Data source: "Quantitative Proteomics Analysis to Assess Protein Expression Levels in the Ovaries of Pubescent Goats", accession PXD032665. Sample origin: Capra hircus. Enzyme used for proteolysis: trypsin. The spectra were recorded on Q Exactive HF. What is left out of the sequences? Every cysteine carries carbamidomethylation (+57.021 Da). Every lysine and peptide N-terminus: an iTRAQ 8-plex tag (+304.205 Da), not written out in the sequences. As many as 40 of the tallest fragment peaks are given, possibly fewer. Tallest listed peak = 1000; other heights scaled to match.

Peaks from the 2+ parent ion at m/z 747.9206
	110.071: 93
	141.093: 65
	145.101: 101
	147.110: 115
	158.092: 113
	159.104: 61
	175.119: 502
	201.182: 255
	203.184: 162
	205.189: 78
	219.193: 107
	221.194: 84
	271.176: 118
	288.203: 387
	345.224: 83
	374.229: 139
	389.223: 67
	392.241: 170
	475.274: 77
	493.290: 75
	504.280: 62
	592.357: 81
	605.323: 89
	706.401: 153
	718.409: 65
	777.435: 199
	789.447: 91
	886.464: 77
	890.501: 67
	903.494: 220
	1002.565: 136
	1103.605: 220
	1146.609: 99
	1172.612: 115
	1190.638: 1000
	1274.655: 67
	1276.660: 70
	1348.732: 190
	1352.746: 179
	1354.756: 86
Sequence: STVNALTSELR
Posterior probability: 0.99
PTMs: only the fixed ones | Monoisotopic mass: 1493.8356 Da | Matched intensity: 63% | Bonds covered: 9 of 10 | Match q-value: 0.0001
Explained peaks: {"1190.638": "b9-NH3", "175.119": "y1", "288.203": "y2", "1103.605": "y10", "903.494": "y8", "777.435": "b5", "392.241": "b1", "706.401": "b4", "1002.565": "y9", "271.176": "y2-NH3", "158.092": "y1-NH3", "789.447": "y7", "605.323": "y5", "592.357": "b3", "886.464": "y8-NH3", "475.274": "b2-H2O", "493.290": "b2", "718.409": "y6", "504.280": "y4"}